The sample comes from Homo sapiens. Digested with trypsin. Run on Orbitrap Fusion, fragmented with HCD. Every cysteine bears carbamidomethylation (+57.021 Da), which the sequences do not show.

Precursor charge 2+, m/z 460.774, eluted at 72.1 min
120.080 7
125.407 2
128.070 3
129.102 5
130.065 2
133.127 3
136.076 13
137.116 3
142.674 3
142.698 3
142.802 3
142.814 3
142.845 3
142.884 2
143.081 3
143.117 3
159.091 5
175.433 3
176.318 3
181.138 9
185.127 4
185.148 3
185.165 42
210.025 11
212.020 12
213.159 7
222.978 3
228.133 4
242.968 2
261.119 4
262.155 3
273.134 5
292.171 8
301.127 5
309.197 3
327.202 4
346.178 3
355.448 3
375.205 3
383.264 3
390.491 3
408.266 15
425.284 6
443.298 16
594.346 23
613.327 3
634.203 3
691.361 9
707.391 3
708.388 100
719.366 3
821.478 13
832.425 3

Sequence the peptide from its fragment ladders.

Charge 2+ and m/z 460.774 put the neutral mass of the precursor at 919.533 Da.

Beginning at water plus a proton (19.018), read the y ions from the C-terminus:
y1 181.138: +162.120 = R(+6.02)
y2 309.197: +128.059 = Q
y3 408.266: +99.069 = V
y4 594.346: +186.080 = W
y5 708.388: +114.042 = N
y6 821.478: +113.090 = L/I
Last y -> MH+ (whole peptide): 99.06 = V

The b ladder begins at 1.007 (a proton) and is read from the N-terminus:
b2 213.159: +212.152 = tentatively L/I + V, order unknown
b3 327.202: +114.043 = N

Record: peptide VINWVQR[Label:13C(6)], matched; mass 919.534 Da, calculated. Telling L from I takes more than these masses.

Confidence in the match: 0.99
Labelled peaks:
m/z 159.091: Imm-W
m/z 181.138: y1
m/z 185.165: a2
m/z 213.159: b2
m/z 228.133: IN internal
m/z 273.134: NW-CO internal
m/z 292.171: y2-NH3
m/z 301.127: NW internal
m/z 309.197: y2
m/z 327.202: b3
m/z 408.266: y3
m/z 594.346: y4
m/z 691.361: y5-NH3
m/z 708.388: y5
m/z 821.478: y6